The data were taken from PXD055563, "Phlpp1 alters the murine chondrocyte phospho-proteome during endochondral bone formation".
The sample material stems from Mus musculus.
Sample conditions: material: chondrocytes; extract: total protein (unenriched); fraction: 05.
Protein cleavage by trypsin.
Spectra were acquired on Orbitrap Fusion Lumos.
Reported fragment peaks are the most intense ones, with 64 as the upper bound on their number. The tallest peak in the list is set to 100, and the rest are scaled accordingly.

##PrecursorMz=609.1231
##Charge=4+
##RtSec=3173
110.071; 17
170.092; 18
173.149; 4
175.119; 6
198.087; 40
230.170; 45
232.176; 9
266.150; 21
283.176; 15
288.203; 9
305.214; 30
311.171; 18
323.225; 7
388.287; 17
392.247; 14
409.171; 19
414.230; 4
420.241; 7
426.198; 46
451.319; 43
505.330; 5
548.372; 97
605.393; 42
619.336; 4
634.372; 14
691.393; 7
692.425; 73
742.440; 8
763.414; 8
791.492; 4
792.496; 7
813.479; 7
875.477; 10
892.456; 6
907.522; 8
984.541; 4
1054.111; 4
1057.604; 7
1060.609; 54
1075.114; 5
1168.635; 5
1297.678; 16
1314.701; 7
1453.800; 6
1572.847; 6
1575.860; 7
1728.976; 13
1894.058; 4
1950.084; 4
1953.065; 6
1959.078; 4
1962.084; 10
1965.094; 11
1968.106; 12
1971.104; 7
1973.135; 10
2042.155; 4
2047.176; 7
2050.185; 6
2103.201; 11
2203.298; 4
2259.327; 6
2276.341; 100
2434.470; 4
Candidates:
#1 [TMTpro]-SIEEEK[TMTpro]EK[TMTpro]PK[TMTpro] [firm, 99%]
Mass error: +0.0 ppm | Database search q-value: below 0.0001 | Protein: Androgen-induced gene 1 protein (Aig1, Q9D8B1) | Residues: 227-236 | Species: Mus musculus | Neutral mass: 2432.463 Da | Order not fixed by the main ion series: K6-E7
Assigned peaks: 305.214 = whole tag, 392.247 = b(1), 451.319 = y(1), 505.330 = b(2), 548.372 = y(2), 634.372 = b(3), 763.414 = b(4), 892.456 = b(5), 1453.800 = b(7)